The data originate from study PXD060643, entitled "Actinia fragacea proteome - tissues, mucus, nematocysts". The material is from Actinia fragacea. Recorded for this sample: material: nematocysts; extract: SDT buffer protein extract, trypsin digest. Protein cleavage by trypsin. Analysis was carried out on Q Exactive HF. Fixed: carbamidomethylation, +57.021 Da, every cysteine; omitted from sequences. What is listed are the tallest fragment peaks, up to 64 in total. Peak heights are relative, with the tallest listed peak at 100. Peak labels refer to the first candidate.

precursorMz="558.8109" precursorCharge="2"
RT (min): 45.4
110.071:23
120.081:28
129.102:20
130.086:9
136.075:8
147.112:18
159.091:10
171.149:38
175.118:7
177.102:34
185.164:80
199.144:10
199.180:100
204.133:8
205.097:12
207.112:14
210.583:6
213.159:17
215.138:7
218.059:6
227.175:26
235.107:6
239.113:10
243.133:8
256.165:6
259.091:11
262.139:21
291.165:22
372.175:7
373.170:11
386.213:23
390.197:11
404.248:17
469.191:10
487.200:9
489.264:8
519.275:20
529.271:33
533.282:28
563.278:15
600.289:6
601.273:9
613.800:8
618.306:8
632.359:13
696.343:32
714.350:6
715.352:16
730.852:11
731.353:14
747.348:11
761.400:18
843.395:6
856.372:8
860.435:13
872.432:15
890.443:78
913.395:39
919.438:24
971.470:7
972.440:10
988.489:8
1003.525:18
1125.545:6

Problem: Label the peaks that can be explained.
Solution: 147.112 y1 +K | 404.248 y3 +EK | 519.275 y4 +D | 761.400 y6 +IE | 890.443 y7 +E | 1003.525 y8 +I | 227.175 b2 +LI | 129.102 y1-H2O | 130.086 y1-NH3 | 872.432 y7-H2O | 199.180 a2 | 372.175 internal EIE | 373.170 internal DEK | 487.200 internal EIED

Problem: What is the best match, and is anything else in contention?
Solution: LIEIEDEKK
Certainty: 98%
Another precursor seems to contribute: VVGFWPNGNK (2+, m/z 559.29): 199.144 b2 | 256.165 b3 | 529.271 y5 | 715.352 y6 | 919.438 y8 | 971.470 b9